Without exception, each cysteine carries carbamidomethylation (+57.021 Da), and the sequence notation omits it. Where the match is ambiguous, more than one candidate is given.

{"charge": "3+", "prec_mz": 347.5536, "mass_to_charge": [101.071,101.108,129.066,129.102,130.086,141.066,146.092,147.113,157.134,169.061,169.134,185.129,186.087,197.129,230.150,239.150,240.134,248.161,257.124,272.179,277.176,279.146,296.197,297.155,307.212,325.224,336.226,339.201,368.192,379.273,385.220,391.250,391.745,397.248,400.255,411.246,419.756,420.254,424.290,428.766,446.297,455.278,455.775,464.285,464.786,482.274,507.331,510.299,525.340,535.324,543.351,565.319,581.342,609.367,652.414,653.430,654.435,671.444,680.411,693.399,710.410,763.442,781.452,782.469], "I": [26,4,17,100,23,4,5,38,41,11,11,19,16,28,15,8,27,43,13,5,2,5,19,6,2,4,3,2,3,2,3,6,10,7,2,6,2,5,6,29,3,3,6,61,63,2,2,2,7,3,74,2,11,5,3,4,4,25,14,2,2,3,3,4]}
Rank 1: IAGQKPVVTK
Probability: 0.99
Modifications: none | Elemental formula: C47H85N13O13 | Error: -0.0 ppm | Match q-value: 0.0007 | From protein: Large ribosomal subunit protein uL5 (rplE, Q2SU39) | Organism: Burkholderia thailandensis | Observed mass: 1039.639 Da | Residues the ladder does not order: none
Matched peaks: 129.102 y1-H2O; 543.351 y5; 464.786 y9 2+ isotope; 464.285 y9 2+; 248.161 y2; 157.134 a2; 147.113 y1; 428.766 y8 2+; 197.129 int PV; 101.071 imm. Q; 671.444 y6; 130.086 y1-NH3; 185.129 b2; 296.197 int PVV; 129.066 int AG; 186.087 int GQ; 230.150 y2-H2O; 257.124 int AGQ; 169.134 int PV-CO; 391.745 y7-NH3 2+; 525.340 y5-H2O; 397.248 b8 2+; 455.775 y9-NH3 2+; 391.250 y7-H2O 2+; 424.290 int KPVV; 420.254 y8-NH3 2+; 272.179 y5 2+; 325.224 int KPV; 653.430 y6-H2O; 101.108 imm. K; 385.220 int AGQK; 446.297 y4; 336.226 y6 2+; 455.278 y9-H2O 2+; 400.255 y7 2+; 339.201 b7-NH3 2+

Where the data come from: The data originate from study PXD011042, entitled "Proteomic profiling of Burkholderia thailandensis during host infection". The study covers Homo sapiens and Burkholderia thailandensis. Experimental condition: extract: total lysate (input); fraction: gel band 9. Digestion: trypsin. Instrument | Q Exactive.